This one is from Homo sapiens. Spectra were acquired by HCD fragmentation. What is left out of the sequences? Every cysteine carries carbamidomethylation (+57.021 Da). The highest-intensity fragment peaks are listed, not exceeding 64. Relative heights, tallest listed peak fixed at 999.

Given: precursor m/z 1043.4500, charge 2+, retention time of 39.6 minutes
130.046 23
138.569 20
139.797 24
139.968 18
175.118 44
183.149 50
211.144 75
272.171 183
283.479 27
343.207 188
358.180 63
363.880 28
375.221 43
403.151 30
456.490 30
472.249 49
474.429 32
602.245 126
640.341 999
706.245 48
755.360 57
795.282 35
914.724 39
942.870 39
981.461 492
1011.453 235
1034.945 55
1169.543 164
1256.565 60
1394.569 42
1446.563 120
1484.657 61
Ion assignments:
175.118,y1
183.149,a2
211.144,b2
272.171,y2
343.207,y3
358.180,b3
472.249,y4
602.245,b5
640.341,y6
755.360,y7
981.461,y9
1011.453,prec-64^2
1034.945,prec-17^2
1169.543,y11
1256.565,y12
1446.563,b15
1484.657,y16
Proposed peptide: PIM(ox)EDGGGGSSTPEDPAEAPR - 99%
PTMs: oxidation on M3
Mass error: -4.9 ppm
Observed mass: 2084.885 Da